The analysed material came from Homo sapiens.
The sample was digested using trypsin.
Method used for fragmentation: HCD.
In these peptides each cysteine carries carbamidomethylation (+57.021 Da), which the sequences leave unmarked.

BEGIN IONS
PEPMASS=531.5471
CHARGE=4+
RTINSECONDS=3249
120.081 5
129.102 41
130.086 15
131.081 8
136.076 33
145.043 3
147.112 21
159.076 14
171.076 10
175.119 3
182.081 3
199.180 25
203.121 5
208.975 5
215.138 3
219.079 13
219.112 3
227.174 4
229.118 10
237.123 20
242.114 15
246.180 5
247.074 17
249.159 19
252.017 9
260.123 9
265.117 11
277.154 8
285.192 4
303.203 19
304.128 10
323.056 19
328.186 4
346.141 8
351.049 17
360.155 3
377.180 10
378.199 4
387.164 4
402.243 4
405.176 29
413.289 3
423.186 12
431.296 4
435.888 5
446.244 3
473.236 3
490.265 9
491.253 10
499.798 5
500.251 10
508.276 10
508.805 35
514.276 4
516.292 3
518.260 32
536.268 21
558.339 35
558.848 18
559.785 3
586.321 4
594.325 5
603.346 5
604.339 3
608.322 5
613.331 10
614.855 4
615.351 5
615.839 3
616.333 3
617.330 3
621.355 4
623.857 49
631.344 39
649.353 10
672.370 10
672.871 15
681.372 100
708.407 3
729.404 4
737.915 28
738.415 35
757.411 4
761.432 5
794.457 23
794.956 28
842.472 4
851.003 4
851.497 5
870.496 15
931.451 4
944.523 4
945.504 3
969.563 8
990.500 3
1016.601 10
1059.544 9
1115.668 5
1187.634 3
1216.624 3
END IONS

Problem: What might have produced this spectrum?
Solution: TGTYILIDMVLNRMAKGVK (confidence 99%)

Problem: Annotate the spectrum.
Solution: 129.102 (y1-H2O+) | 130.086 (y1-NH3+) | 131.081 (a2+) | 136.076 (imm(Y)) | 147.112 (y1+) | 159.076 (b2+) | 199.180 (internal IL-CO) | 219.079 (internal DM-CO) | 227.174 (internal IL) | 229.118 (internal ID) | 237.123 (internal TY-CO) | 242.114 (b3-H2O+) | 246.180 (y2+) | 247.074 (internal DM) | 249.159 (internal YI-CO) | 260.123 (b3+) | 265.117 (internal TY) | 277.154 (internal YI) | 285.192 (y3-H2O+) | 303.203 (y3+) | 346.141 (internal DMV) | 360.155 (internal IDM) | 378.199 (internal TYI) | 405.176 (b4-H2O+) | 413.289 (y4-H2O+) | 423.186 (b4+) | 431.296 (y4+) | 508.276 (a5+) | 508.805 (y9++) | 518.260 (b5-H2O+) | 536.268 (b5+) | 558.339 (y10++) | 615.351 (y11-NH3++) | 621.355 (a6+) | 623.857 (y11++) | 631.344 (b6-H2O+) | 649.353 (b6+) | 672.370 (y12-H2O++) | 672.871 (y12-H2O++ M+1) | 681.372 (y12++) | 729.404 (y13-NH3++) | 737.915 (y13++) | 738.415 (y13++ M+1) | 794.457 (y14++) | 794.956 (y14++ M+1) | 851.003 (y15++) | 990.500 (b9-H2O+) | 1016.601 (y9+) | 1115.668 (y10+)

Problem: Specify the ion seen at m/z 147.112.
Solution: Ion y1+ is the peak at m/z 147.112: the last residue (K), charge 1+.

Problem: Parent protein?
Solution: Receptor-type tyrosine-protein phosphatase-like N (PTPRN, Q16849), residues 916 to 934.

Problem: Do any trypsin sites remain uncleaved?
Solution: 2 missed: after R13 and K16.

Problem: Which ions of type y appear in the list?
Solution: y1, y2, y3, y4, y9, y10, y11, y12, y13, y14 and y15.